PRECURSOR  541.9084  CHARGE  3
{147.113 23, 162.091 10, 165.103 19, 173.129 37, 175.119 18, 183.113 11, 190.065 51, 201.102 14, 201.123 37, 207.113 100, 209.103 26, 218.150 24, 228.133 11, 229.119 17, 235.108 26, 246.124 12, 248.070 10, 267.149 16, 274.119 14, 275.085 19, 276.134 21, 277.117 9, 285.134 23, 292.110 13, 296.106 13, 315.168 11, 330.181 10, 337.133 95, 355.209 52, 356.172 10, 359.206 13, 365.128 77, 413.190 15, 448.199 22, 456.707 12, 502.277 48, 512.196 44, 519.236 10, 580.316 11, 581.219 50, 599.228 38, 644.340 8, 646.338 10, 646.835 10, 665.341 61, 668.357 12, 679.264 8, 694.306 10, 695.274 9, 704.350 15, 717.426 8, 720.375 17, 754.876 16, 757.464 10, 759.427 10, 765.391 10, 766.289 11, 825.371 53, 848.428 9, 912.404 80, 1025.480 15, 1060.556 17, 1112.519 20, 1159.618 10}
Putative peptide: (cam)-C(cam)FFSLSC(cam)YFHAK (favoured)
Neutral mass: 1622.703 Da
Matched peaks:
FS-CO internal: 207.113
a2: 337.133
y7: 912.404
b2: 365.128
y5: 665.341
y6: 825.371
y3: 355.209
a1: 190.065
b4-H2O: 581.219
y4: 502.277
b3: 512.196
b4: 599.228
y2-NH3: 201.123
FS internal: 235.108
HA internal: 209.103
y2: 218.150
y1: 147.113
FH internal: 285.134
YFH internal: 448.199
y9: 1112.519
y6²⁺: 413.190
y8: 1025.480
y7²⁺: 456.707
YFHA internal: 519.236
b5-H2O: 694.306
FHA internal: 356.172
SC(cam) internal: 248.070

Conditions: Biological source: Arabidopsis thaliana. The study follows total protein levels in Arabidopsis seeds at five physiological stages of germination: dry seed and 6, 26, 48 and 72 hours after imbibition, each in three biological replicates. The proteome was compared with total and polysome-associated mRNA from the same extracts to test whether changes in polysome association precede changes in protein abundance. Sample details: strain: Columbia-0; material: germinating seeds; genotype: wild type; extract: total protein, chloroform/methanol precipitation, tryptic digest. Enzyme used for proteolysis: trypsin. Acquisition: HCD on Q Exactive HF.